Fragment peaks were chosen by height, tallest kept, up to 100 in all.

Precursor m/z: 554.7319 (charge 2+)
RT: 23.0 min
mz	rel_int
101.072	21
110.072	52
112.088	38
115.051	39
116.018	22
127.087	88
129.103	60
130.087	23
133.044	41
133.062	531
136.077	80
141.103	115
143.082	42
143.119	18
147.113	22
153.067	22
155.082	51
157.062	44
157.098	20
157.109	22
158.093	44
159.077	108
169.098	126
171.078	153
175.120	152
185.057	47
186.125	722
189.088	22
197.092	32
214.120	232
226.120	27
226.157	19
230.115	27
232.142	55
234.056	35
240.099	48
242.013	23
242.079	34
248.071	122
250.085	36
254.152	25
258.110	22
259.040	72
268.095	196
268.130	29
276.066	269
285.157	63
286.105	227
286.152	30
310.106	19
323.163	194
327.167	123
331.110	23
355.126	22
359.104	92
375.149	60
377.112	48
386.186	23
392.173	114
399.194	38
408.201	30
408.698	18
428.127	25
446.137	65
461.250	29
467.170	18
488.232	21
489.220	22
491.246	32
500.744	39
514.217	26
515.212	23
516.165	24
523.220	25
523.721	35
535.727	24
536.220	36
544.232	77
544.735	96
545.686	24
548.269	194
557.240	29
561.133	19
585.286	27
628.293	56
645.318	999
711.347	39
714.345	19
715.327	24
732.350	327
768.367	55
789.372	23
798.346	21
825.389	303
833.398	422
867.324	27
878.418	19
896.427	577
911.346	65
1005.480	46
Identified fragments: [(175.12, "y1"), (232.14, "y2"), (392.17, "y3"), (491.25, "y4"), (548.27, "y5"), (645.32, "y6"), (323.16, "y6^2"), (732.35, "y7"), (833.40, "y8"), (276.07, "b2"), (377.11, "b3"), (157.11, "y1-H2O"), (158.09, "y1-NH3"), (375.15, "y3-NH3"), (628.29, "y6-NH3"), (714.35, "y7-H2O"), (715.33, "y7-NH3"), (408.20, "y8-H2O^2"), (359.10, "b3-H2O"), (446.14, "b4-H2O"), (248.07, "a2"), (254.15, "int(PGV)"), (112.09, "Imm-R-NH3"), (133.04, "Imm-C(cam)")]
Ranking:
1. DC[+57.0215]TSPGVC[+57.0215]GR 99%
Modifications: carbamidomethylation on C2 and carbamidomethylation on C8 | Monoisotopic mass: 1107.4437 Da | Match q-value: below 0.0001 | Observed mass: 1107.449 Da
Probable co-eluting peptide: NVAGGYSSAQR, charge 2, m/z 555.27; its peaks: b2 214.12, b3 285.16, y4 461.25, y6 711.35, y7 768.37, y8 825.39, y9 896.43

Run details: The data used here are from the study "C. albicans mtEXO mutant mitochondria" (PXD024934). Species sampled: Candida albicans. Recorded for this sample: material: isolated mitochondria; extract: FASP trypsin digest. The proteins underwent trypsin digestion. Fragmentation was carried out by HCD, with LTQ Orbitrap Elite as the instrument.